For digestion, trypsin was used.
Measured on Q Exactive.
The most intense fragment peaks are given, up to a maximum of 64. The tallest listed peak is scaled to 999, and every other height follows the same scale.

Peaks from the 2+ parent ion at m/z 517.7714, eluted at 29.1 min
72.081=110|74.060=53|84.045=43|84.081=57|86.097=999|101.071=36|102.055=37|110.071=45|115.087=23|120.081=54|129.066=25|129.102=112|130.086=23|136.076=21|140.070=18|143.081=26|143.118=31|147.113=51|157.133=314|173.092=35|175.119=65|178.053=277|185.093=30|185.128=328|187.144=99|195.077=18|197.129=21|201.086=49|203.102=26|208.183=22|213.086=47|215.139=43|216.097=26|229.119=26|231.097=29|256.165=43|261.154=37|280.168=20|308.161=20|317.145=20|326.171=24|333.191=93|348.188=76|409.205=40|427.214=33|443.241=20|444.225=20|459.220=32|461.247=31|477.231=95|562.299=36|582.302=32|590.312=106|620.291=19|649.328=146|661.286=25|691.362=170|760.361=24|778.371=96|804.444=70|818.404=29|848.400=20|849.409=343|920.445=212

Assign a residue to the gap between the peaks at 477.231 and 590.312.
Taking the difference yields 113.081, in agreement with leucine or isoleucine (L/I), residue mass 113.084.

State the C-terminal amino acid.
K = lysine.

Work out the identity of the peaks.
- y1 +K, 147.113
- y3 +GG, 261.154
- y4 +S, 348.188
- y5 +E, 477.231
- y6 +L, 590.312
- y7 +T, 691.362
- y8 +I, 804.444
- b2 +ET, 231.097
- y1-H2O, 129.102
- y1-NH3, 130.086
- y5-H2O, 459.220
- b2-H2O, 213.086
- b3-H2O, 326.171
- b4-H2O, 427.214
- a1, 102.055
- a2, 203.102
- imm. T, 74.060
- imm. E-H2O, 84.045
- imm. K-NH3, 84.081
- imm. L/I, 86.097

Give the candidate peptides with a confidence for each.
ETITLESGGK
Match probability: 0.99

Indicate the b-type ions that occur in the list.
b2.

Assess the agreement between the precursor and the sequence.
Theoretical m/z 517.7719; mass error -0.9 ppm.

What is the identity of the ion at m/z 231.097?
The peak at m/z 231.097 is assigned to b2, which represents the first 2 residues (ET), charge 1+.